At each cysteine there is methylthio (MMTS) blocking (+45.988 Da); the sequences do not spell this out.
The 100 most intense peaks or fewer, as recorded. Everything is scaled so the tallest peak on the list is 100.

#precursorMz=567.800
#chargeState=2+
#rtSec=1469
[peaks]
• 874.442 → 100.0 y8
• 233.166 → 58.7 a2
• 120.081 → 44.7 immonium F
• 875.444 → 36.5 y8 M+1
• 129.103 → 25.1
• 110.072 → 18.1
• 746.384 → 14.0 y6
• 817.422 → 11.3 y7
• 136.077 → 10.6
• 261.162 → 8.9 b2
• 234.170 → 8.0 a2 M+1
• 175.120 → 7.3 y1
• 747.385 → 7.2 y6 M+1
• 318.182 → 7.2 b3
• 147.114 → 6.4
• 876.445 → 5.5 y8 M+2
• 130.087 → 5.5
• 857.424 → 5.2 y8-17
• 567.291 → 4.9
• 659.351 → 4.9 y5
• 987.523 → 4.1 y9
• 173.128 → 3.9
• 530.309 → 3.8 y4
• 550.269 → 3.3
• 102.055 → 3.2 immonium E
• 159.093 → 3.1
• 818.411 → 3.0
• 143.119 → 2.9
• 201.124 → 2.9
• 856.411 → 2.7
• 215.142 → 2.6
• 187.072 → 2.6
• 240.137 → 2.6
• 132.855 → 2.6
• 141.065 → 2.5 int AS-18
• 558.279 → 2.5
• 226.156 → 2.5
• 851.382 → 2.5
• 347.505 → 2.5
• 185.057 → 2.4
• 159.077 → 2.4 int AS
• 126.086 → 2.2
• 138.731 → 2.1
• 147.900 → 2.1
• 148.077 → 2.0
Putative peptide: FIGASEQNIR
Confidence in the match: high
Modifications: none | Formula: C49H79N15O16 | Calculated monoisotopic mass: 1133.5829 Da | Share of listed intensity explained: 73% | Bonds covered: 7 of 9 | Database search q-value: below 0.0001 | From protein: Peroxisomal ATPase PEX1 (PEX1, P24004) | Residues: 771-780 | Stretches of unproven order: Q7-I9

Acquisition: The origin of the sample is Saccharomyces cerevisiae. Recorded for this sample: material: mitochondria; method: Orbitrap Exploris 480, DDA positive mode. Digestion was done with trypsin.